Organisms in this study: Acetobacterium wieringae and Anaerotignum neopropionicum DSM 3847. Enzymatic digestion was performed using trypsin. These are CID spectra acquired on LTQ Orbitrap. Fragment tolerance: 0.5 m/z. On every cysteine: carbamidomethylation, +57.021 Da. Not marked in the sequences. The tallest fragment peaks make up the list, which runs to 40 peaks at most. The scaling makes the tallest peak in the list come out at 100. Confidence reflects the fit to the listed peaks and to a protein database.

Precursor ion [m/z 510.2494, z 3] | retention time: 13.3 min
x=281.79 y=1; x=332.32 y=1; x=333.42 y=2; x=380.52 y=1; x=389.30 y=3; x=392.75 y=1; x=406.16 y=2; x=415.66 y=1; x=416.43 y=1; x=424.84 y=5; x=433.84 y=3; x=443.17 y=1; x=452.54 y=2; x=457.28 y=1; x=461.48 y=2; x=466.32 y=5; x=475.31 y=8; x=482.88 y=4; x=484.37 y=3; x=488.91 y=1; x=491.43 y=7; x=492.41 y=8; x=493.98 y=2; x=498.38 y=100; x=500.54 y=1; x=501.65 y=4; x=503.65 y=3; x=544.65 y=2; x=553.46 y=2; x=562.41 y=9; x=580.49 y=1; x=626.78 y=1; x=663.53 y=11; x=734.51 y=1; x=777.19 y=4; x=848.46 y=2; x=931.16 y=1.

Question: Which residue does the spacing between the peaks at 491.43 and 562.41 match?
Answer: The peaks are 70.98 apart, matching alanine (A) with residue mass 71.04.

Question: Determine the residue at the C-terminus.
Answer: Lysine, i.e. K.

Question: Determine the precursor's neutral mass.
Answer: With 1.00728 as the proton mass, (m/z − 1.00728) × 3 = 1527.726 Da.

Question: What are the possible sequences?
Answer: {"EFM[+15.9949]KQDATASAVSK": "99%"}

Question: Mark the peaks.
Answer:
m/z 406.16: b(3)-H2O
m/z 424.84: b(7)-H2O++
m/z 433.84: b(7)++
m/z 475.31: b(8)-H2O++
m/z 484.37: b(8)++
m/z 491.43: y(5)
m/z 553.46: y(11)++
m/z 562.41: y(6)
m/z 663.53: y(7)
m/z 848.46: b(7)-H2O

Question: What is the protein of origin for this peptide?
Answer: Peptidyl-prolyl cis-trans isomerase (LNN31_02775, A0ABY6HFU8, Acetobacterium wieringae), residues 289 to 302 (not unique: other genes encoding it, 2).

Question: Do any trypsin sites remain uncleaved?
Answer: Missed cleavage count: 1; located after K4.

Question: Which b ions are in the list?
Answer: b7 and b8.

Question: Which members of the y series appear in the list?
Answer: y5, y6, y7 and y11.